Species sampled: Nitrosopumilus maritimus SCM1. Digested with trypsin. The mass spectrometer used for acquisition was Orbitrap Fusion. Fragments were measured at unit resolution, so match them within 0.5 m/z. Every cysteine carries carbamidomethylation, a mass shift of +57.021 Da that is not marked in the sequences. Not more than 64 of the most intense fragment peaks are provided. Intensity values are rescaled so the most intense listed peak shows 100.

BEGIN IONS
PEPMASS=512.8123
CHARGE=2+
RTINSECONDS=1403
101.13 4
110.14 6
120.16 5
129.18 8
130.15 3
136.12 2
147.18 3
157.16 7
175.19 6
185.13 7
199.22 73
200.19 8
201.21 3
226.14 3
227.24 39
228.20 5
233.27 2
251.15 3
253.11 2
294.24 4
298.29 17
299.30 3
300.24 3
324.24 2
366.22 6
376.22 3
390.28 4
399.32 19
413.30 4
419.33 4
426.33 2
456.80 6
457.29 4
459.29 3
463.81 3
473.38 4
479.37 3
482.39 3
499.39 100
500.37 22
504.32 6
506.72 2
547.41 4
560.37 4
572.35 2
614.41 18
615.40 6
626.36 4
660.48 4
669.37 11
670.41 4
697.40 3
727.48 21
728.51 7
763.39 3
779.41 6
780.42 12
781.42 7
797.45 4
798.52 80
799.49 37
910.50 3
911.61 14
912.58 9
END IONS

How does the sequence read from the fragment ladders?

The precursor's neutral mass is 1023.610 Da, given m/z 512.8123 and charge 2+.

y ions in order from the C-terminus, measured from water plus a proton (19.018):
y1 175.19: +156.17 = R
y 499.39: +324.20 = a gap that this step does not resolve
y 614.41: +115.02 = D
y 727.48: +113.07 = L/I
y 798.52: +71.04 = A
y 911.61: +113.09 = L/I
Difference between MH+ and the last y ion: 113.01 = L/I

Starting from a proton (1.007), the b series reads from the N-terminus:
b2 227.24: +226.23 = perhaps E + P, or L/I + L/I (order unknown)
b3 298.29: +71.05 = A

Putting the steps together: LLALD[324.20]R. This is not a full sequence. L stands for leucine or isoleucine, which have the same mass.

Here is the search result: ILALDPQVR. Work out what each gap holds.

The gap of 324.20 is PQV, calculated 324.180.
Peptide mass: 1023.608 Da (calculated).

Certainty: confident
Interpreted peaks:
- y1-18, 157.16
- y1, 175.19
- a2, 199.22
- b2, 227.24
- b3, 298.29
- y4-17, 482.39
- y4, 499.39
- y4 13C, 500.37
- y5, 614.41
- y5 13C, 615.40
- y6, 727.48
- y6 13C, 728.51
- y7-18, 780.42
- y7, 798.52
- y7 13C, 799.49
- y8, 911.61
- y8 13C, 912.58